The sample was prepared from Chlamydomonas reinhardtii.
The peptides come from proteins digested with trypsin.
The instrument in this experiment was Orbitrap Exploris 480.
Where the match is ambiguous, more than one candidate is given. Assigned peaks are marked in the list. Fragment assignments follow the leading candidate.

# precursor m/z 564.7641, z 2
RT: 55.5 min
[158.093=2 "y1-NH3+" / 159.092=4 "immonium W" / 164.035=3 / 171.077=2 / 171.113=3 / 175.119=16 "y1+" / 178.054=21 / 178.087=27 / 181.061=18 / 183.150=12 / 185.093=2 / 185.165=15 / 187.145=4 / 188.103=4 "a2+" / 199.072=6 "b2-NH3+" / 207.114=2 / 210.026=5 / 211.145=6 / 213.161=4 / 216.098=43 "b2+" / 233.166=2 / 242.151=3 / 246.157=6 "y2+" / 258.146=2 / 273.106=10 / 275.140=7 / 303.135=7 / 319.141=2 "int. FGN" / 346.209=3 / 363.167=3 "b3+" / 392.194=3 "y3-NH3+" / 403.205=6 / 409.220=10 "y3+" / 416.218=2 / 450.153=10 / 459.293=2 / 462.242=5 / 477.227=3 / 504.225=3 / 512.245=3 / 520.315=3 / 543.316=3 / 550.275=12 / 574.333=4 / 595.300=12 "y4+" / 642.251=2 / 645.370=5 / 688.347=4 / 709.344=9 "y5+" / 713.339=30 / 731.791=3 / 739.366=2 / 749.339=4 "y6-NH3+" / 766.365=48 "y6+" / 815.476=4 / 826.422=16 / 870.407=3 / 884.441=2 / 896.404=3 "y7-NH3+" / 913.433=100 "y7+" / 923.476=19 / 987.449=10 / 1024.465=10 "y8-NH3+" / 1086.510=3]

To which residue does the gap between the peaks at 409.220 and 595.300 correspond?
gap=186.080; residue=tryptophan (W); residue mass=186.079

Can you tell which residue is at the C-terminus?
Arginine, written R.

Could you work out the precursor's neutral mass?
The neutral mass is 1127.514 Da, from (m/z − 1.00728) × 2.

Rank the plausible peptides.
1. SQFGNWYAR [very high]

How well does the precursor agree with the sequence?
We calculate m/z 564.7647, so the error is -1.1 ppm.

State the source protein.
Rieske domain-containing protein (CHLRE_17g724600v5, A0A2K3CQJ1), residues 229 to 237.

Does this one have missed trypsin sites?
There are none.